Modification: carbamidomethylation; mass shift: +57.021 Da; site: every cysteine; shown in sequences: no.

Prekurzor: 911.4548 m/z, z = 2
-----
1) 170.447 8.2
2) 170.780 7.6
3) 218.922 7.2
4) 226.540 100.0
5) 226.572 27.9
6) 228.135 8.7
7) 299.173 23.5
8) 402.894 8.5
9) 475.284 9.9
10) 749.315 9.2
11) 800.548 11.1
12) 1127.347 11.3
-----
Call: QVALGAGM[Oxidation]SSGSDAVTINK 60%
Measured neutral mass: 1820.895 Da
What each peak is: [(228.135, "b2"), (299.173, "b3"), (475.284, "y4")]

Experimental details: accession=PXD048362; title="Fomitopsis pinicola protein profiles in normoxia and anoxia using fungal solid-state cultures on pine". The analysed material came from Fomitopsis pinicola. enzyme=trypsin. Note that the instrument was Orbitrap Exploris 480.